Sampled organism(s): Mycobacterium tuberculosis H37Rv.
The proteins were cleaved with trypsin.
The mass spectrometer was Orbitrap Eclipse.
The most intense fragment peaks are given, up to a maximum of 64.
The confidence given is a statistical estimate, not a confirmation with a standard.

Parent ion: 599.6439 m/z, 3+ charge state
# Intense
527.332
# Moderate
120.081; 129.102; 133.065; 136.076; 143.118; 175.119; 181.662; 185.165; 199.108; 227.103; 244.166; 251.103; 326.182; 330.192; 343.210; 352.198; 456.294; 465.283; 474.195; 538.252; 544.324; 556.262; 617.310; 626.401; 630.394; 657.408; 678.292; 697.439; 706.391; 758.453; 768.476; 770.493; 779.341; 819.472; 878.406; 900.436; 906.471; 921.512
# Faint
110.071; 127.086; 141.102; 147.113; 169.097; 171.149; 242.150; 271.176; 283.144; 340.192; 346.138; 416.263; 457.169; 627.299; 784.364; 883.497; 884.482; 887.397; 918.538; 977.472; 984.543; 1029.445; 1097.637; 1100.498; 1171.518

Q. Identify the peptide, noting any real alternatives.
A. SSNGQPEITDAAVALPAR (99%)

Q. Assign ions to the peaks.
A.
527.33 y5
626.40 y6
456.29 y4
175.12 y1
343.21 y3
697.44 y7
474.20 b5
556.26 int PEITD
326.18 y3-NH3
768.48 y8
1029.45 b10
1100.50 b11
1171.52 b12
1097.64 y11
242.15 int AAV
457.17 b5-NH3
627.30 int PEITDA
883.50 y9
984.54 y10
346.14 b4
Looks chimeric with: LTHIPSGIVVTC[Carbamidomethyl]QNEK (3+, m/z 599.32): y1 147.11, b3 352.20, b4 465.28, y5 678.29, b7 706.39, y6 779.34, b8 819.47, y7 878.41, b9 918.54, y8 977.47